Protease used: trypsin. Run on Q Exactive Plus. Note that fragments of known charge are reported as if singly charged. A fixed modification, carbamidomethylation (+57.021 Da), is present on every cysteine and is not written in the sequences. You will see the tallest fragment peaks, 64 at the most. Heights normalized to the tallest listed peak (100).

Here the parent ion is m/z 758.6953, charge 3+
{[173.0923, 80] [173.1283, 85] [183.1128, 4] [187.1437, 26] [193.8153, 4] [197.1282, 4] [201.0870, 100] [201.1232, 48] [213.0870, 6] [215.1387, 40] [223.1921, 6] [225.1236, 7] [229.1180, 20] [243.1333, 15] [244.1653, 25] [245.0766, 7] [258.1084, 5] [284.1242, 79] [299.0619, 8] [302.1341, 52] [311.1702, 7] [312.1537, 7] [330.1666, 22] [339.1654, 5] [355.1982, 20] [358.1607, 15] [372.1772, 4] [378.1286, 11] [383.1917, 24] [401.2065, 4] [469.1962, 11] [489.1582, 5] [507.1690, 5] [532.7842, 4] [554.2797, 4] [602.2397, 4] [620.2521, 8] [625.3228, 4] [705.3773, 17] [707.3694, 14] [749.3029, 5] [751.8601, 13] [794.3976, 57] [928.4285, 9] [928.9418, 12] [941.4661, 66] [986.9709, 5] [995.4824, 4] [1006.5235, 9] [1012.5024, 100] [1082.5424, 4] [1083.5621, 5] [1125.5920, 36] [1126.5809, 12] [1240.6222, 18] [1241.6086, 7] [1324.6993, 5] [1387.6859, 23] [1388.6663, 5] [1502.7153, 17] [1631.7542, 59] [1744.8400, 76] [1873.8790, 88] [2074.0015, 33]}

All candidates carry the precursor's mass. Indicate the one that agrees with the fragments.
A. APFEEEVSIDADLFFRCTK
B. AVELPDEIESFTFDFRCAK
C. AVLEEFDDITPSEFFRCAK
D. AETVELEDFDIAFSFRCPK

Which one? D, AETVELEDFDIAFSFRCPK. b and y ions matched to peaks: 0 for A, 1 for B, 0 for C and 18 for D.

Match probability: 99%
Marked peaks: 244.1653 y2 +PK, 707.3694 y5 +FRC, 794.3976 y6 +S, 941.4661 y7 +F, 1012.5024 y8 +A, 1125.5920 y9 +I, 1240.6222 y10 +D, 1387.6859 y11 +F, 1502.7153 y12 +D, 751.8601 y12²⁺, 1631.7542 y13 +E, 1744.8400 y14 +L, 1873.8790 y15 +E, 986.9709 y16²⁺ +V, 2074.0015 y17 +T, 201.0870 b2 +AE, 302.1341 b3 +T, 401.2065 b4 +V, 995.4824 y8-NH3, 928.4285 y15-H2O²⁺, 928.9418 y15-NH3²⁺, 284.1242 b3-H2O, 383.1917 b4-H2O, 625.3228 b6-H2O, 173.0923 a2, 173.1283 internal-TV-CO, 183.1128 internal-TV-H2O, 201.1232 internal-TV, 215.1387 internal-EL-CO, 225.1236 internal-EL-H2O, 229.1180 internal-VE, 243.1333 internal-EL, 245.0766 internal-ED, 312.1537 internal-ETV-H2O, 330.1666 internal-ETV, 358.1607 internal-LED, 372.1772 internal-ELE, 378.1286 internal-DFD, 507.1690 internal-EDFD